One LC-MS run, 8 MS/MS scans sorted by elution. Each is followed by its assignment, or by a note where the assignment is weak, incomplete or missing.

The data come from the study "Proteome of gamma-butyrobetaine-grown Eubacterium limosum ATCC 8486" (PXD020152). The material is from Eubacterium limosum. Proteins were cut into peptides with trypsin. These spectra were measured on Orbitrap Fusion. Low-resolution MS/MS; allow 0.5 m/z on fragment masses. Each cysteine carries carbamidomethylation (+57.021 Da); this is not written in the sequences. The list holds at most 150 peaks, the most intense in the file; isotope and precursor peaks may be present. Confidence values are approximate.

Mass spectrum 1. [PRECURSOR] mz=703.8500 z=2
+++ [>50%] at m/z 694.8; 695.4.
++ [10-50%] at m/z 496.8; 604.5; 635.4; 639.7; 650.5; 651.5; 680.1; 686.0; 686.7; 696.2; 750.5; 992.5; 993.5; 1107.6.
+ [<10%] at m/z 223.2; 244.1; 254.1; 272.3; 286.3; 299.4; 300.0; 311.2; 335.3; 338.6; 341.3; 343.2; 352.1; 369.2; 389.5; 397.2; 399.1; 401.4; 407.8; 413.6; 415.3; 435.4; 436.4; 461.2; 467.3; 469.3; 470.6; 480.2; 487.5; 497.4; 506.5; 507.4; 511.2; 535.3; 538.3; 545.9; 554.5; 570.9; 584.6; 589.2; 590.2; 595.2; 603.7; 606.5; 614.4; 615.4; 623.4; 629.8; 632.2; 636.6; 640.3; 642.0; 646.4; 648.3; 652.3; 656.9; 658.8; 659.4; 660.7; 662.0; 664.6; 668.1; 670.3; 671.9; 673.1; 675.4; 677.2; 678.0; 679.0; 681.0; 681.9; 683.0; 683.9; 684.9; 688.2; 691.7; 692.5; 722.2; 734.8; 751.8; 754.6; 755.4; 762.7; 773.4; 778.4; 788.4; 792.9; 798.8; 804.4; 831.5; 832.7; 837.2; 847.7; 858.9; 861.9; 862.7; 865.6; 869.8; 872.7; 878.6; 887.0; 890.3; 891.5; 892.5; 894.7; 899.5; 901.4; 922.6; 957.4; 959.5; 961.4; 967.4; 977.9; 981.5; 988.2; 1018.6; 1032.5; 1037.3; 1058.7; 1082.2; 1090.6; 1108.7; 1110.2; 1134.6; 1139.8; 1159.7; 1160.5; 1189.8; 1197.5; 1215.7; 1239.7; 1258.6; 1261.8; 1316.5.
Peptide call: EAVN(deam)NKDEAFIR
Est. probability: 0.98
Error: +1.2 ppm; Share of listed intensity explained: 33%; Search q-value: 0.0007; Measured neutral mass: 1405.685 Da
Explained peaks: 397.2 = b4-H2O, 415.3 = b4, 435.4 = y3, 496.8 = y8++, 506.5 = y4, 507.4 = y4 M+1, 511.2 = b5-H2O, 554.5 = y9++, 635.4 = y5, 639.7 = y11++, 640.3 = b6-NH3, 694.8 = prec-H2O++, 750.5 = y6, 755.4 = b7-NH3, 878.6 = y7, 901.4 = b8, 992.5 = y8, 993.5 = y8 M+1, 1090.6 = y9-NH3, 1107.6 = y9, 1108.7 = y9 M+1

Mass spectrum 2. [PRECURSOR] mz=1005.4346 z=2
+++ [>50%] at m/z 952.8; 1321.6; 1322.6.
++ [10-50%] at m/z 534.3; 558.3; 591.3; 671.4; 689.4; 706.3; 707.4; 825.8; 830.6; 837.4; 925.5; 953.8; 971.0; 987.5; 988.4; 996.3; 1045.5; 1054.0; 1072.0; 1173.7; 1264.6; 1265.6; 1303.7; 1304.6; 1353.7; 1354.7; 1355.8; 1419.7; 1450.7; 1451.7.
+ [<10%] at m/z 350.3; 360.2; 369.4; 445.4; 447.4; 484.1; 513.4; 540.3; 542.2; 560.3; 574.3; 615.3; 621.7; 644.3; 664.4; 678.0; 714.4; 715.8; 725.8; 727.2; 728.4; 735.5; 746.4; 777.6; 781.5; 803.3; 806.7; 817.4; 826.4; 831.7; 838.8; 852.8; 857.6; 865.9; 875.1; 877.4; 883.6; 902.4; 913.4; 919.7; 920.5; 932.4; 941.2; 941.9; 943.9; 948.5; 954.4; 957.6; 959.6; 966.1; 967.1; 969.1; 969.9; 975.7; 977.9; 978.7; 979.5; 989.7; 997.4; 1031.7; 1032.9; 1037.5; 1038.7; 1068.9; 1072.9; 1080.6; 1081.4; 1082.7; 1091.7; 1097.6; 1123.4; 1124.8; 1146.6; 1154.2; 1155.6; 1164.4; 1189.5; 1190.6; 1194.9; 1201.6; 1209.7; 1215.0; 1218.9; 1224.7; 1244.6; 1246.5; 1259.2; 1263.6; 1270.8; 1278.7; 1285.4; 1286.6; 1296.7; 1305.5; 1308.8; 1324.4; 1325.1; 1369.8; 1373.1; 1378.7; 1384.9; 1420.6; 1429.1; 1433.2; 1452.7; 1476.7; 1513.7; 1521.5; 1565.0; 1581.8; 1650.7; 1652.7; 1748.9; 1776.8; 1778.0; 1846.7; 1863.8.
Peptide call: MLDSLEGPSDQMN(deam)GNWSK
Est. probability: 0.99
Error: +2.0 ppm; Share of listed intensity explained: 47%; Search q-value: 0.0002; Species: Eubacterium limosum; Measured neutral mass: 2008.855 Da
Explained peaks: 360.2 = b3, 447.4 = b4, 534.3 = y4, 560.3 = b5, 574.3 = y5-NH3, 591.3 = y5, 671.4 = b6-H2O, 689.4 = b6, 706.3 = y6, 707.4 = y6 M+1, 728.4 = b7-H2O, 746.4 = b7, 825.8 = y15++, 837.4 = y7, 996.3 = prec-H2O++, 1045.5 = b10, 1155.6 = b11-H2O, 1173.7 = b11, 1264.6 = y11, 1265.6 = y11 M+1, 1286.6 = b12-H2O, 1304.6 = b12, 1305.5 = b12 M+1, 1321.6 = y12, 1322.6 = y12 M+1, 1419.7 = b13, 1420.6 = b13 M+1, 1450.7 = y13, 1451.7 = y13 M+1, 1476.7 = b14, 1650.7 = y15, 1776.8 = b16, 1863.8 = b17

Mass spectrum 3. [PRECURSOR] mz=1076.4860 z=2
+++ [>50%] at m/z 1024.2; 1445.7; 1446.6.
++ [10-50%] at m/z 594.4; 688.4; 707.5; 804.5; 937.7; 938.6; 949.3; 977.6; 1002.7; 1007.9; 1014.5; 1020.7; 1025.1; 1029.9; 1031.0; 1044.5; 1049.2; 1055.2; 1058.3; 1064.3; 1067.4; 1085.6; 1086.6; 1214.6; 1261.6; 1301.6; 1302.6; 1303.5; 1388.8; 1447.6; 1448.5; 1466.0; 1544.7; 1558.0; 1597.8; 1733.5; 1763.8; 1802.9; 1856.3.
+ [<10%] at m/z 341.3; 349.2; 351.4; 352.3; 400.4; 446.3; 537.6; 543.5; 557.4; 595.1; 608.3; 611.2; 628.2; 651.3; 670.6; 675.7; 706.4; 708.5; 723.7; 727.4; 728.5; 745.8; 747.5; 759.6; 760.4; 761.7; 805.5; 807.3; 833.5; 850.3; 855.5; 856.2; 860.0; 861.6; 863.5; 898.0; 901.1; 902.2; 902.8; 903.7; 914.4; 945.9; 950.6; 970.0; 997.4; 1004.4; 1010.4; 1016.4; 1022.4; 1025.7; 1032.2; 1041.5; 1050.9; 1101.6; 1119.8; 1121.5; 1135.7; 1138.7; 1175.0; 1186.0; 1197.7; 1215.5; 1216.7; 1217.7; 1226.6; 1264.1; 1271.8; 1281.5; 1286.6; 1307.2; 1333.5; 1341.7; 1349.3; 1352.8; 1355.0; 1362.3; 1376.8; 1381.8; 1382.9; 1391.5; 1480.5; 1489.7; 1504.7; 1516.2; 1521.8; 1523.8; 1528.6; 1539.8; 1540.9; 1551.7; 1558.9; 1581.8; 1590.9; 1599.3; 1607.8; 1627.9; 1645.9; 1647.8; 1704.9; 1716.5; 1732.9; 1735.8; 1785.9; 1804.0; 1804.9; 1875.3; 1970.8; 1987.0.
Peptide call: FLGTSTVGSSEACM(ox)LGGMAMK selected as M+1
Est. probability: 0.99
Share of listed intensity explained: 33%; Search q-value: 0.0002; Measured neutral mass: 2150.957 Da (M+1 peak)
Explained peaks: 594.4 = y6, 688.4 = b7-H2O, 707.5 = y7, 708.5 = y7 M+1, 937.7 = b10, 1002.7 = y20++, 1014.5 = y9, 1067.4 = prec-H2O++, 1085.6 = y10, 1197.7 = y11-NH3, 1214.6 = y11, 1215.5 = y11 M+1, 1301.6 = y12, 1302.6 = y12 M+1, 1388.8 = y13, 1445.7 = y14, 1446.6 = y14 M+1, 1539.8 = b15-H2O, 1544.7 = y15, 1627.9 = y16-H2O, 1645.9 = y16, 1732.9 = y17, 1802.9 = b18, 1804.0 = b18 M+1, 1987.0 = b20-H2O or y20-NH3

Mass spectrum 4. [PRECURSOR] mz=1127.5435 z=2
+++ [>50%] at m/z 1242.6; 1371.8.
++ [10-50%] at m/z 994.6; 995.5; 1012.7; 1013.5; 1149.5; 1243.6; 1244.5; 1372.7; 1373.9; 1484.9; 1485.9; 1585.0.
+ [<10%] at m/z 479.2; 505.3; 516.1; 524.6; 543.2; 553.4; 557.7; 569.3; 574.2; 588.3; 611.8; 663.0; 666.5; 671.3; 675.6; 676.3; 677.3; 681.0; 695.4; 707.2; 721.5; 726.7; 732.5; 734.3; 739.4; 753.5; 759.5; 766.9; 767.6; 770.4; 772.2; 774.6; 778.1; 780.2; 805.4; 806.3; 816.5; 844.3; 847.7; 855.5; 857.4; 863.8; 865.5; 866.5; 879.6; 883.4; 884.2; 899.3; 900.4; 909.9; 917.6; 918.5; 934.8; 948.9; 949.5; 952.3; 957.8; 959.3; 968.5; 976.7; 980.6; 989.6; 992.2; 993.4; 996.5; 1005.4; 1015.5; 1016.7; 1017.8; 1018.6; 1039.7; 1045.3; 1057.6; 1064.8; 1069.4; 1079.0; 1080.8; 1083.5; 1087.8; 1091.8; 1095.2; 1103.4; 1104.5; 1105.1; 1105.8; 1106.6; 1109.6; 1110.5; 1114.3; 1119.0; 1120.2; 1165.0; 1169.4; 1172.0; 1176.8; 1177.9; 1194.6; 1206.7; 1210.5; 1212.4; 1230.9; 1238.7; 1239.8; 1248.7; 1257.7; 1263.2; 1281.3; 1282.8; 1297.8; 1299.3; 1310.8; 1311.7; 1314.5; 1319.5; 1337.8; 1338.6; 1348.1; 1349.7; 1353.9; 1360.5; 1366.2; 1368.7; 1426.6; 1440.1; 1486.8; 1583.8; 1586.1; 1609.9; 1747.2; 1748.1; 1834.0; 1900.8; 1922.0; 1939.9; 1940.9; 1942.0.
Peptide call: FN(deam)GTSYVIEPEVTGSELDPAK
Est. probability: 0.90
Error: +1.6 ppm; Share of listed intensity explained: 48%; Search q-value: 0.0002; Measured neutral mass: 2253.072 Da
Explained peaks: 671.3 = b6, 753.5 = b7-NH3, 770.4 = b7, 816.5 = y8, 865.5 = b8-H2O, 883.4 = b8, 917.6 = y9, 918.5 = y9 M+1, 994.6 = b9-H2O, 1012.7 = b9, 1016.7 = y10, 1109.6 = b10, 1110.5 = b10 M+1, 1238.7 = b11, 1239.8 = b11 M+1, 1242.6 = y12, 1243.6 = y12 M+1, 1337.8 = b12, 1371.8 = y13, 1372.7 = y13 M+1, 1484.9 = y14, 1485.9 = y14 M+1, 1583.8 = y15, 1834.0 = y17, 1922.0 = b18-H2O, 1939.9 = b18, 1940.9 = b18 M+1

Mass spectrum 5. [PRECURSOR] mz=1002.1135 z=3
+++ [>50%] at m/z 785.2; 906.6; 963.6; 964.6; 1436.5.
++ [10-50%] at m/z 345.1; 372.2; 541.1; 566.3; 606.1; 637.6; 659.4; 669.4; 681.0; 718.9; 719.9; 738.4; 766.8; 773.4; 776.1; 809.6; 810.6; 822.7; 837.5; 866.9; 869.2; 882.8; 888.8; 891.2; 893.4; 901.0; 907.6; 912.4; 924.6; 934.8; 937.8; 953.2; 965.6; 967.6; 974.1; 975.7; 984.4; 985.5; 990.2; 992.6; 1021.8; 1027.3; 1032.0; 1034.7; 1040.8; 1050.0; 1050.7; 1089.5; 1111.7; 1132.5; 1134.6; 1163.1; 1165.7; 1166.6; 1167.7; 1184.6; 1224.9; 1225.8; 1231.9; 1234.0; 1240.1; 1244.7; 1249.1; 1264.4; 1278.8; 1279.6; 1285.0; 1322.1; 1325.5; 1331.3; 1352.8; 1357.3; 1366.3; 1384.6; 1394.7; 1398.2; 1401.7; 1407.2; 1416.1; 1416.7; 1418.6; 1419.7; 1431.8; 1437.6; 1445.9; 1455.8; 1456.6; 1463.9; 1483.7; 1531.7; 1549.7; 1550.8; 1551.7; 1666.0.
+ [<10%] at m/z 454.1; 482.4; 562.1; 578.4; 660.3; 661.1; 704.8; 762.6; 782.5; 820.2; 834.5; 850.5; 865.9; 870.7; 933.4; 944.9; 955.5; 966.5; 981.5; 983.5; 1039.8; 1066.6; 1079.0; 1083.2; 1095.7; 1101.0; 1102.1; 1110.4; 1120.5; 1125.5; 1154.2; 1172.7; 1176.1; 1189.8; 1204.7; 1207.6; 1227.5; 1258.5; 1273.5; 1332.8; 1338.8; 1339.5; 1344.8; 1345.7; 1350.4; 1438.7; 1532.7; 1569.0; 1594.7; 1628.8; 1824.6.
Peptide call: AMAYEDQN(deam)GNELVIDDDFGPATEYAVR
Est. probability: 0.75
Lower-ranked matches: AMAYEDQ(deam)NGNELVIDDDFGPATEYAVR [0.15]
Measured neutral mass: 3003.319 Da
Explained peaks (top candidate): 566.3 = b5, 637.6 = y5, 669.4 = b12++, 718.9 = b13++, 738.4 = y6, 785.2 = y14++, 809.6 = y7, 810.6 = y7 M+1, 834.5 = y15++, 891.2 = y16++, 906.6 = y8, 907.6 = y8 M+1, 924.6 = b8, 955.5 = y17++, 963.6 = y9, 964.6 = y9 M+1, 981.5 = b9, 1021.8 = b18++, 1050.0 = b19++, 1095.7 = b10, 1184.6 = b22++, 1225.8 = y11, 1249.1 = b23++, 1285.0 = y23++, 1366.3 = y24++ or b25++, 1401.7 = y25++, 1416.1 = b26++, 1436.5 = b13, 1437.6 = b13 M+1, 1455.8 = y13, 1549.7 = b14, 1550.8 = b14 M+1

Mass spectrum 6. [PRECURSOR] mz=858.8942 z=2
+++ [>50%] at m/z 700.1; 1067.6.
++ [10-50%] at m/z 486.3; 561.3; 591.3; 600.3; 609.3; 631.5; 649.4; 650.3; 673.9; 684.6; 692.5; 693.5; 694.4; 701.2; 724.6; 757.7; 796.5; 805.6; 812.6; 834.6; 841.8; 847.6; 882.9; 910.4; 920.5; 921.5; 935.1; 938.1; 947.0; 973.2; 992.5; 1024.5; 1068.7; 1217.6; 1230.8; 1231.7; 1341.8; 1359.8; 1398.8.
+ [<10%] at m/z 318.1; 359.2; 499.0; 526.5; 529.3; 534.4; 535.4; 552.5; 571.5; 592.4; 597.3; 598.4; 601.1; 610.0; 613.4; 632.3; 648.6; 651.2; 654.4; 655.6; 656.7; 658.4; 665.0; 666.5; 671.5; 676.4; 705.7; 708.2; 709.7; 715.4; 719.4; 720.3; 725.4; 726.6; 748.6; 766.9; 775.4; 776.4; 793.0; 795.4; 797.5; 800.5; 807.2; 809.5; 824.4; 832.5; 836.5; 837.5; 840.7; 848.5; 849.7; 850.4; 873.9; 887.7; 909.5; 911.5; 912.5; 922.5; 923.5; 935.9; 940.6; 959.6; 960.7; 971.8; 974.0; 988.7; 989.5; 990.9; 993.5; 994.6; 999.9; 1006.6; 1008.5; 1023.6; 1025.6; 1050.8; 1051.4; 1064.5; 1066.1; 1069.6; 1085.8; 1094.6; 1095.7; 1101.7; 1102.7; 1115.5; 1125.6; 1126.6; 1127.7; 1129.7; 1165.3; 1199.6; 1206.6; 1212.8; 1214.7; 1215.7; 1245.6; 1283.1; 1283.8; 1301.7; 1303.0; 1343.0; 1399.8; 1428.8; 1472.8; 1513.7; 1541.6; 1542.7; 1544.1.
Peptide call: MADPAYFDITGDMIR selected as M+1
Est. probability: 0.99
Share of listed intensity explained: 40%; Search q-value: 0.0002; Measured neutral mass: 1715.774 Da (M+1 peak)
Explained peaks: 318.1 = b3, 486.3 = b5, 534.4 = y4, 591.3 = y5, 592.4 = y5 M+1, 631.5 = b6-H2O, 632.3 = b6-H2O M+1, 649.4 = b6, 650.3 = b6 M+1, 692.5 = y6, 700.1 = y12++, 757.7 = y13++, 796.5 = b7, 797.5 = b7 M+1, 805.6 = y7, 849.7 = prec-H2O++, 920.5 = y8, 921.5 = y8 M+1, 1006.6 = b9-H2O, 1024.5 = b9, 1025.6 = b9 M+1, 1067.6 = y9, 1068.7 = y9 M+1, 1125.6 = b10, 1230.8 = y10, 1231.7 = y10 M+1, 1283.8 = y11-H2O, 1301.7 = y11, 1398.8 = y12, 1399.8 = y12 M+1, 1428.8 = b13, 1541.6 = b14

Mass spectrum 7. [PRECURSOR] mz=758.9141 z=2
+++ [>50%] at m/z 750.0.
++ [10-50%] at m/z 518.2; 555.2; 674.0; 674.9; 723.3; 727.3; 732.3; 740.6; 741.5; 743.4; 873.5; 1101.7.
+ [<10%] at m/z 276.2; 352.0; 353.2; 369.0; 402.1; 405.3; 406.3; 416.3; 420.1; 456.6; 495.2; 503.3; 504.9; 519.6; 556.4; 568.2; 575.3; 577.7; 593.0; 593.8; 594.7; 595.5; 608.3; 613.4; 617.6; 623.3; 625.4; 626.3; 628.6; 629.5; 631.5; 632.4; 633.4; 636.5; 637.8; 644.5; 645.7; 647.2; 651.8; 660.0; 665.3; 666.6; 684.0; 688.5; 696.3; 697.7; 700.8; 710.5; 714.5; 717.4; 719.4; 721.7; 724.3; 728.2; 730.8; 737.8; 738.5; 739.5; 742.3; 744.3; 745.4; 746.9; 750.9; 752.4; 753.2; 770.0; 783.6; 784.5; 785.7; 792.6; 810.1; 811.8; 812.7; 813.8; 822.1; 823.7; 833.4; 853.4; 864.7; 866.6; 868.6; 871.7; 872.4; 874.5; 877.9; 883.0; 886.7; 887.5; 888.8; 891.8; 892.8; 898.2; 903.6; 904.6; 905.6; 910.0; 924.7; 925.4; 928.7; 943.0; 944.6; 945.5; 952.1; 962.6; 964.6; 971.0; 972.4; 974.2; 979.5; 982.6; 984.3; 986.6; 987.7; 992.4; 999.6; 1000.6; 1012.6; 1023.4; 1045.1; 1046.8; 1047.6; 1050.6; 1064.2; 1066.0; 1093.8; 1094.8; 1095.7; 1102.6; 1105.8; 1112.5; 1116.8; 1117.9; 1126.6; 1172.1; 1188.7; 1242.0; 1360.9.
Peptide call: GITGSN(deam)LLEILETR
Est. probability: 0.99
Error: -0.5 ppm; Share of listed intensity explained: 38%; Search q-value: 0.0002; Species: Eubacterium limosum; Measured neutral mass: 1515.814 Da
Explained peaks: 276.2 = y2, 405.3 = y3, 406.3 = y3 M+1, 416.3 = b5, 503.3 = a6, 518.2 = y4, 613.4 = y5-H2O, 626.3 = b7-H2O, 631.5 = y5, 632.4 = y5 M+1, 674.0 = y12++, 739.5 = b8-H2O, 743.4 = y6-NH3, 744.3 = y6-NH3 M+1, 750.0 = prec-H2O++, 868.6 = b9-H2O, 873.5 = y7, 874.5 = y7 M+1, 986.6 = y8, 987.7 = y8 M+1, 999.6 = b10, 1094.8 = b11-H2O, 1101.7 = y9, 1102.6 = y9 M+1, 1188.7 = y10

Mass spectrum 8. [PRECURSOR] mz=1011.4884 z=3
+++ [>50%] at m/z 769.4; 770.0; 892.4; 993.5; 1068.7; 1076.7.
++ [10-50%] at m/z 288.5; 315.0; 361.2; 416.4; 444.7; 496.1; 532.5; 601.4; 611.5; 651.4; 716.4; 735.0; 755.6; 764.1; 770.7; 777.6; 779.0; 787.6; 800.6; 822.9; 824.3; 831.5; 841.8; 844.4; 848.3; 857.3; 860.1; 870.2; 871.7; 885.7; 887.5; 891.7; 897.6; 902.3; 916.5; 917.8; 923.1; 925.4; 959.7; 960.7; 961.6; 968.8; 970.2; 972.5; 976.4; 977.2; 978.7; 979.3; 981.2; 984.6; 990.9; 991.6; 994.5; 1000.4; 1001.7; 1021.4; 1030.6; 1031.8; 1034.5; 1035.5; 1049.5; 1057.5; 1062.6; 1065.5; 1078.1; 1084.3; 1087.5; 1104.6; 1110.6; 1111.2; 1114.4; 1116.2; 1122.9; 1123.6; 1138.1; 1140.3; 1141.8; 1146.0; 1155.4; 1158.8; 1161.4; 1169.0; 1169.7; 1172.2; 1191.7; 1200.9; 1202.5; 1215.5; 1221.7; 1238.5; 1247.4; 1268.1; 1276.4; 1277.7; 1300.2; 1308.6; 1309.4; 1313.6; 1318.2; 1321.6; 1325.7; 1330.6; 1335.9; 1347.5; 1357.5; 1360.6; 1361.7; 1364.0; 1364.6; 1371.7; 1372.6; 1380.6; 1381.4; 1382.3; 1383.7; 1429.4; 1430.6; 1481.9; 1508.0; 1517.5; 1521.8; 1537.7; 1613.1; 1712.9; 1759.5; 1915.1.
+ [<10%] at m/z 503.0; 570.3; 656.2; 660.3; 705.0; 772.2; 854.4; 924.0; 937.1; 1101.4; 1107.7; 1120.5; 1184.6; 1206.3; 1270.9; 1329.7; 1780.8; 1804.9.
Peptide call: SALPELLADAEQLM(ox)TLSDSAGDADNAQLR selected as M+1
Est. probability: 0.99
Share of listed intensity explained: 17%; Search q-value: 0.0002; Species: Eubacterium limosum; Measured neutral mass: 3031.443 Da (M+1 peak)
Explained peaks: 416.4 = y3, 601.4 = y5, 611.5 = b6, 716.4 = y6, 769.4 = y7-H2O, 787.6 = y7, 800.6 = b15++, 857.3 = b16++, 891.7 = b17-H2O++, 897.6 = y17++, 902.3 = y8, 959.7 = y9, 1001.7 = b19++, 1030.6 = y10, 1065.5 = b21++, 1110.6 = b11, 1158.8 = b23++, 1308.6 = b26++, 1429.4 = b28++, 1712.9 = b16, 1915.1 = b18